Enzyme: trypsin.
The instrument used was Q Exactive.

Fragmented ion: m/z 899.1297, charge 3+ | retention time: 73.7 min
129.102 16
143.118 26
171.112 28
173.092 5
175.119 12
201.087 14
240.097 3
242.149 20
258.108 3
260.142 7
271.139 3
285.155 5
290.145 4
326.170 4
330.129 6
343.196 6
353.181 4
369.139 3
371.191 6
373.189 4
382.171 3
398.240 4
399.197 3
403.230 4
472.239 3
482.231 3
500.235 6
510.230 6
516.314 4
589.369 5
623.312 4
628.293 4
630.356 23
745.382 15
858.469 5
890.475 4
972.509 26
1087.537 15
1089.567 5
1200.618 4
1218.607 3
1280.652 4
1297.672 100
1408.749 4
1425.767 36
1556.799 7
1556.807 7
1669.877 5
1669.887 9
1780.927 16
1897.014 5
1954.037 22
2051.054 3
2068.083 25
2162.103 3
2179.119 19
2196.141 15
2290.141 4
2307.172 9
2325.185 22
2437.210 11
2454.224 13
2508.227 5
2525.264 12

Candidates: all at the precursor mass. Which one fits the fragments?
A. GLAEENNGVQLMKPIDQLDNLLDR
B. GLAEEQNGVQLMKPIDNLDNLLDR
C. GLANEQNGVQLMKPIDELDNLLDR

GLAEEQNGVQLMKPIDNLDNLLDR, option B. The b and y ions that match come to 16 for A, 26 for B and 12 for C.

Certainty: very high, 99%
Fragment ions: 1297.67 [y11]; 1425.77 [y12]; 171.11 [b2]; 143.12 [a2]; 972.51 [y8]; 2068.08 [y18]; 630.36 [y5]; 1954.04 [y17]; 2325.19 [y20]; 242.15 [b3]; 2179.12 [y19-NH3]; 1780.93 [y15-NH3]; 745.38 [y6]; 2196.14 [y19]; 1087.54 [y9]; 201.09 [AE internal]; 2454.22 [y21]; 175.12 [y1]; 2525.26 [y22]; 2437.21 [y21-NH3]; 1669.89 [y14]; 2307.17 [y20-H2O]; 1556.81 [y13]; 260.14 [MK internal]; 371.19 [b4]; 330.13 [AEE internal]; 343.20 [a4]; 500.24 [b5]; 173.09 [AE-CO internal]; 858.47 [y7]; 1089.57 [y19-H2O++]; 285.16 [GVQ internal]; 2508.23 [y22-NH3]; 1897.01 [y16]; 1200.62 [y10]; 1280.65 [y11-NH3]; 1408.75 [y12-NH3]; 403.23 [y3]; 373.19 [QLM internal]; 326.17 [PID internal]; 290.15 [y2]; 516.31 [y4]; 890.48 [y15-H2O++]; 398.24 [GVQL internal]; 353.18 [b4-H2O]; 628.29 [b6]; 258.11 [EQ internal]; 2051.05 [y18-NH3]; 399.20 [QNGV internal]; 271.14 [NGV internal]; 240.10 [EQ-H2O internal]; 1218.61 [y21-H2O++]; 472.24 [a5]